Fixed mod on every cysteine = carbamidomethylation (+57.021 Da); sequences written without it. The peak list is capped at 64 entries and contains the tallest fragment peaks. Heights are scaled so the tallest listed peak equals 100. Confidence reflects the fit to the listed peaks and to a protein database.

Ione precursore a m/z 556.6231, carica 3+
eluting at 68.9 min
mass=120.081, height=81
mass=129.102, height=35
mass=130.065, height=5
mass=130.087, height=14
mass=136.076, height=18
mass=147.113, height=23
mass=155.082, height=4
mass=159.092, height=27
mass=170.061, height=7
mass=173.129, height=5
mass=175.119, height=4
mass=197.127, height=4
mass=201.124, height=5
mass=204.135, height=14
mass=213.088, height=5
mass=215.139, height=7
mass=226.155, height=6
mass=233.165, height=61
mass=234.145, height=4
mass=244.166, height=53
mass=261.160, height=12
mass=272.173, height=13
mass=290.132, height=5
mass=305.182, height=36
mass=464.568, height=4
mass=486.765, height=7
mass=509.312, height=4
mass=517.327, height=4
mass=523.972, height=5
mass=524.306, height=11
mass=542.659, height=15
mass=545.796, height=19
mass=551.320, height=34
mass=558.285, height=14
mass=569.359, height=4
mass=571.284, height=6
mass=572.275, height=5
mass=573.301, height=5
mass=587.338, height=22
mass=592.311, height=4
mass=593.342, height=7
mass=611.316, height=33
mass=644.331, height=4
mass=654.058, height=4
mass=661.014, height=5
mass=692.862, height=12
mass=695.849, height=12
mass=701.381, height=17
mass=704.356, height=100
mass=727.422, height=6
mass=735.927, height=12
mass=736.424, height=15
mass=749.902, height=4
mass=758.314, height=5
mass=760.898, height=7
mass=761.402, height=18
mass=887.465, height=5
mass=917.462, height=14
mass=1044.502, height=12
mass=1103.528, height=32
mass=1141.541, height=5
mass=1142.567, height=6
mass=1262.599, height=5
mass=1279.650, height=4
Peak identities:
147.113  y1 +K
204.135  y2 +G
305.182  y3 +T
545.796  y11²⁺
611.316  y12²⁺ +M
704.356  y13²⁺ +W
760.898  y14²⁺ +L
261.160  b2 +FL
129.102  y1-H2O
130.087  y1-NH3
695.849  y13-NH3²⁺
233.165  a2
120.081  immonium F
159.092  immonium W
Match: FLWMVRIGGSTDTGK [high, 99%]
Molecular formula: C75H118N20O21S
Calculated monoisotopic mass: 1666.8501 Da
Precursor error: -1.6 ppm
Share of listed intensity explained: 49%
Bonds covered: 7 of 14
Source protein: Dolichyl-diphosphooligosaccharide--protein glycosyltransferase subunit STT3A (STT3A, P46977)
Position in protein: 596-610
Species: Homo sapiens
Observed mass: 1666.847 Da

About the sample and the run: The sample material stems from Homo sapiens. Conditions of this sample: strain: U2OS; treatment: untreated; time: 0 h; extract: His10-SUMO-2 conjugate purification (denaturing). Proteins were proteolysed with trypsin. How were the ions fragmented? By HCD.